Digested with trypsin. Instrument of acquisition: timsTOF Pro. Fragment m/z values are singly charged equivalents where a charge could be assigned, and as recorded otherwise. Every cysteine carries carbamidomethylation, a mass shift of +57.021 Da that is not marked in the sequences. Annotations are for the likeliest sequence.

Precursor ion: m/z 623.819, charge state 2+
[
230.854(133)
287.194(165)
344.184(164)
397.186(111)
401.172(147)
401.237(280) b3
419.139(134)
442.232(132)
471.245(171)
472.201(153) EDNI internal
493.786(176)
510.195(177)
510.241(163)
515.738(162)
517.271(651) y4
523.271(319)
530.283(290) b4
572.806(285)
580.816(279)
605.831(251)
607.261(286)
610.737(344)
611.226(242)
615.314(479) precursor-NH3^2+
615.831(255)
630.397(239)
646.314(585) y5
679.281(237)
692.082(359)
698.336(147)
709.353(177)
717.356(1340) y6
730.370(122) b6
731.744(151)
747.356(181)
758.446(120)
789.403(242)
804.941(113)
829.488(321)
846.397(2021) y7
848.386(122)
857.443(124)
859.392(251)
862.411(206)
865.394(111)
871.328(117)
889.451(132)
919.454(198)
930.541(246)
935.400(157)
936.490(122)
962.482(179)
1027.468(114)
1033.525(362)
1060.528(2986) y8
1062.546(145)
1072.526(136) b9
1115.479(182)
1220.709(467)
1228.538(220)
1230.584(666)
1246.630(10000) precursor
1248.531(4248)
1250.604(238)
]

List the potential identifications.
1. SVK[hydroxyisobutyryl]EAEDNIR, 0.90

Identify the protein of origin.
Prefoldin subunit 1 (Pfdn1, Q9CWM4), residues 104 to 113.

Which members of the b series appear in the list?
b3, b4, b6 and b9.

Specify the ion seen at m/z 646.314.
m/z 646.314 is y5: the last 5 residues (EDNIR), charge 1+.